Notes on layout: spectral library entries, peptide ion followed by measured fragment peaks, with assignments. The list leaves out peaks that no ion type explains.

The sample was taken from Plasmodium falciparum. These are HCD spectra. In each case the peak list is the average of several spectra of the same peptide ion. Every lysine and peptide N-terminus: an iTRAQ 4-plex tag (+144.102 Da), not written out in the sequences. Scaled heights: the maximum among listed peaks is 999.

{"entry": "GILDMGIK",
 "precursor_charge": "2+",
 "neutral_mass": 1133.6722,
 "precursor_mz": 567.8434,
 "mz": [933.561, 820.476, 731.391, 707.391, 690.370, 592.364, 558.841, 543.328, 461.323, 428.301, 417.182, 404.301, 400.306, 315.216, 304.098, 291.216, 287.221, 202.131, 174.135, 145.109, 104.053],
 "rel": [55, 196, 143, 270, 24, 560, 49, 545, 319, 200, 23, 188, 97, 446, 32, 999, 303, 412, 99, 294, 23],
 "assignment": ["y7", "y6", "b6", "y5", "y5-NH3", "y4", "p-H2O^2", "b4", "y3", "b3", "int. LDMG", "y2", "a3", "b2", "int. DMG", "y1", "a2", "b1", "a1", "cleaved tag", "imm. M"]}
P(correct): 99%

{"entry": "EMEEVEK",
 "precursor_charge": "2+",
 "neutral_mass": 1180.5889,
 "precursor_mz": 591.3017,
 "mz": [908.451, 891.391, 777.412, 759.395, 663.274, 648.370, 630.356, 582.296, 534.234, 519.326, 506.238, 420.257, 402.246, 291.214, 274.150, 145.107],
 "rel": [559, 183, 268, 202, 814, 704, 195, 277, 556, 797, 202, 438, 354, 999, 347, 260],
 "assignment": ["y6", "b6", "y5", "y5-H2O", "b4", "y4", "y4-H2O", "p-H2O^2", "b3", "y3", "a3", "y2", "y2-H2O", "y1", "b1", "cleaved tag"]}
P(correct): 99%

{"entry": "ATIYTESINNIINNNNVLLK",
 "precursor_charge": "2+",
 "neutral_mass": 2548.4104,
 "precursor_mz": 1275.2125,
 "mz": [1072.630, 1005.541, 958.582, 910.469, 892.456, 823.435, 805.421, 730.497, 694.390, 676.380, 616.452, 593.343, 565.348, 517.384, 457.180, 430.279, 412.268, 404.300, 402.284, 343.136, 342.177, 328.164, 317.194, 315.166, 299.184, 291.215, 231.098, 229.093, 228.135, 217.082, 216.146, 215.139, 214.119, 213.087, 201.124, 200.140, 199.072, 197.129, 188.150, 186.124, 183.113, 145.108, 136.076],
 "rel": [57, 64, 50, 105, 159, 121, 75, 56, 84, 156, 74, 249, 128, 261, 39, 524, 135, 326, 222, 47, 79, 38, 425, 42, 119, 999, 39, 205, 112, 58, 124, 77, 49, 74, 96, 67, 47, 40, 63, 41, 59, 264, 199],
 "assignment": ["y8", "b8-H2O", "y7", "b7", "b7-H2O", "b6", "b6-H2O", "y5", "b5", "b5-H2O", "y4", "b4", "a4", "y3", "int. NNNN", "b3", "b3-H2O", "y2", "a3", "int. NNN", "int. INN", "int. NNV", "b2", "int. SIN", "b2-H2O", "y1", "int. TE", "int. NN", "int. IN", "int. ES", "b1", "int. TI", "int. NV", "int. TE-H2O", "int. SI", "int. IN-CO", "int. ES-H2O", "int. TI-H2O", "a1", "int. NV-CO", "int. SI-H2O", "cleaved tag", "imm. Y"]}
P(correct): 99%